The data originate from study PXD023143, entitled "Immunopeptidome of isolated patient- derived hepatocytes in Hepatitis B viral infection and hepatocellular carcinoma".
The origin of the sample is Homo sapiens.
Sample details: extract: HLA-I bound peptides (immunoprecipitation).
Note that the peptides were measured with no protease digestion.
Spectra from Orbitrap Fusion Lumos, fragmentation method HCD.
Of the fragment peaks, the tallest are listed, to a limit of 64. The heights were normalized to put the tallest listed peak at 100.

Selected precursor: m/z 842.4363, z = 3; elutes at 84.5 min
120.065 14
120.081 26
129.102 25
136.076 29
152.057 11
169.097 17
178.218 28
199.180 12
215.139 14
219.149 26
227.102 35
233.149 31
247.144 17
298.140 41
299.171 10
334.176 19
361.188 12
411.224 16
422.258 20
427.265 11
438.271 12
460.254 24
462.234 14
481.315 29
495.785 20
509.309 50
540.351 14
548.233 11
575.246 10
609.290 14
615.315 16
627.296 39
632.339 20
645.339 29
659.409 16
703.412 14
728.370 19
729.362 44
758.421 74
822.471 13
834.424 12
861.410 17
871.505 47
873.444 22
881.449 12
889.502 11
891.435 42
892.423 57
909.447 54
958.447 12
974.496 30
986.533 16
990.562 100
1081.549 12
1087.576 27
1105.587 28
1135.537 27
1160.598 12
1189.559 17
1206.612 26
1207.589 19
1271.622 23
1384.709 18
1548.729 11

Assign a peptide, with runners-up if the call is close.
1. VFNTGLGGYPEAITDPAYKGQILT (confidence 0.99)

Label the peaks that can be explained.
120.065 y1, 120.081 Imm-F, 136.076 Imm-Y, 169.097 PA internal, 215.139 y2-H2O, 219.149 a2, 227.102 PE internal, 233.149 y2, 247.144 b2, 298.140 PEA internal, 299.171 GQI internal, 361.188 b3, 411.224 PEAI internal, 427.265 KGQI internal, 460.254 PAYK internal, 462.234 b4, 495.785 y9²⁺, 615.315 b6-NH3, 627.296 PEAITD internal, 632.339 b6, 645.339 PAYKGQ internal, 659.409 y6, 728.370 b8-H2O, 729.362 b8-NH3, 822.471 y7, 881.449 y16-H2O²⁺, 891.435 b9-H2O, 892.423 b9-NH3, 909.447 b9, 990.562 y9, 1087.576 y10-H2O, 1105.587 y10, 1135.537 b11, 1189.559 b12-NH3

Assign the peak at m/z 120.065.
The identity of the m/z 120.065 peak is y1: the last residue (T), charge 1+.

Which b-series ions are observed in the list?
b2, b3, b4, b6, b9 and b11.